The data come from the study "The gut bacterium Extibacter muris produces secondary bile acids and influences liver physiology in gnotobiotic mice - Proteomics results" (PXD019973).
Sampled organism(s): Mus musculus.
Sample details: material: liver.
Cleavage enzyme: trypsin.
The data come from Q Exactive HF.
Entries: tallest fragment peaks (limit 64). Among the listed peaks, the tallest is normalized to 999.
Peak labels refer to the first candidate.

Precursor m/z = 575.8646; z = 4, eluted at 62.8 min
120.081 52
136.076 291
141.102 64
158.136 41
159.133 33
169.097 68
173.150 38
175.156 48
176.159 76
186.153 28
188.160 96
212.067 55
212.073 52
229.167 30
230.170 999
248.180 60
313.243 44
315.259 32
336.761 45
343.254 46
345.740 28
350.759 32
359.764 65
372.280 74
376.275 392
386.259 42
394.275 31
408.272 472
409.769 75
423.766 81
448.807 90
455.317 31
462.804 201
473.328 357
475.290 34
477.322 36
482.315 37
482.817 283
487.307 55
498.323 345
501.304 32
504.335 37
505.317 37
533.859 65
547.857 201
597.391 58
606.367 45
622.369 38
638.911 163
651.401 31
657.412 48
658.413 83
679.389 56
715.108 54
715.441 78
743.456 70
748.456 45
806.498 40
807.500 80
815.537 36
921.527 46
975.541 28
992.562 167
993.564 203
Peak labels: 230.170 tag ion, 315.259 a1, 343.254 b1, 350.759 b2^2, 376.275 y1, 408.272 b3^2, 455.317 y2-18, 473.328 y2, 501.304 b5^2, 622.369 b7^2, 679.389 b8^2, 743.456 y9^2, 815.537 b3
Hits:
1. [TMT6plex]-LK[TMT6plex]N[Deamidated]GELENIK[TMT6plex]PK[TMT6plex]	0.99
PTMs: a TMT 6/10/11-plex tag on the N-terminus, a TMT 6/10/11-plex tag on K2, deamidation on N3, a TMT 6/10/11-plex tag on K10 and a TMT 6/10/11-plex tag on K12; Chemical formula: C93[13C]16H186N20[15N]4O28; Theoretical neutral mass: 2299.4287 Da; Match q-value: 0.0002; Neutral mass: 2299.429 Da